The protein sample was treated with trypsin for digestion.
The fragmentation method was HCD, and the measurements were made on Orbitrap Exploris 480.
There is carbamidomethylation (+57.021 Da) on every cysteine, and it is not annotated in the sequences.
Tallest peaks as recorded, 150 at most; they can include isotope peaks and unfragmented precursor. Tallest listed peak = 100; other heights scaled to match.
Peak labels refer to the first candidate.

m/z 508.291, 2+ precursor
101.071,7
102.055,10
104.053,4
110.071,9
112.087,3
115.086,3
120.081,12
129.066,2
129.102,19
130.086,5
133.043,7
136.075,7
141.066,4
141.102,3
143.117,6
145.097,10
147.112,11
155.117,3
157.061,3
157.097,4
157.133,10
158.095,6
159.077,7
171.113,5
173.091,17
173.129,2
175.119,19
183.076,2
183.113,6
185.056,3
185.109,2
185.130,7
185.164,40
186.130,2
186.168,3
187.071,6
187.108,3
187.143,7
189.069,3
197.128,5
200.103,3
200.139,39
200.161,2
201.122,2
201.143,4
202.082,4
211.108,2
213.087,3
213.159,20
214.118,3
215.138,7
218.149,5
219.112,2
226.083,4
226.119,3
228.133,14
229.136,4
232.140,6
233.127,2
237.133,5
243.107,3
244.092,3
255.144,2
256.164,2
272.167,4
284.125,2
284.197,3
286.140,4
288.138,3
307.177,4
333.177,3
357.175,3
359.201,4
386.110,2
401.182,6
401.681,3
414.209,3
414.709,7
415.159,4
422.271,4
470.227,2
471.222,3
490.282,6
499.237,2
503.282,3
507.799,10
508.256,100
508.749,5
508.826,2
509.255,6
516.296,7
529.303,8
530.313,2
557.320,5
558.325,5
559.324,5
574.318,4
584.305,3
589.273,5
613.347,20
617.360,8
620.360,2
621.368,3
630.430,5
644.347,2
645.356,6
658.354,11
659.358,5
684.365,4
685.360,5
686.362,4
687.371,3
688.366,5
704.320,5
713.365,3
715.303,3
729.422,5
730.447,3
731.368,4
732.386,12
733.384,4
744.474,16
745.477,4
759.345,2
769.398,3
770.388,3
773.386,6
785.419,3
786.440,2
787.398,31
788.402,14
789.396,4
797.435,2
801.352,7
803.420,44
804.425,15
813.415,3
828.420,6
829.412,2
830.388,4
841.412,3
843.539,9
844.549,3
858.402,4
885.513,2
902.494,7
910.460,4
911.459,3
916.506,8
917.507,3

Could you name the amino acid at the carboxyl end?
K = lysine.

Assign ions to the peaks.
y1 +K	147.112
y2 +A	218.149
y3 +D	333.177
y5 +GI	503.282
y6 +A	574.318
y7 +A	645.356
y8 +S	732.386
y9 +A	803.420
y10 +V	902.494
b2 +IV	213.159
b3 +A	284.197
y1-H2O	129.102
y1-NH3	130.086
y2-H2O	200.139
y2-NH3	201.122
y9-H2O	785.419
a2	185.164
int AAG	200.103
int GID	286.140
int AGID	357.175
a2 iso1	186.168
y2-H2O iso1	201.143
y8 iso1	733.384
y9 iso1	804.425

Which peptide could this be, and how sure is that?
IVASAAGIDAK (0.99)

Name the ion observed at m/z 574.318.
m/z 574.318 is due to y6, that is, the last 6 residues (AGIDAK), charge 1+.

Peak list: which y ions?
y1, y2, y3, y5, y6, y7, y8, y9 and y10.

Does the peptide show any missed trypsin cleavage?
No missed cleavages.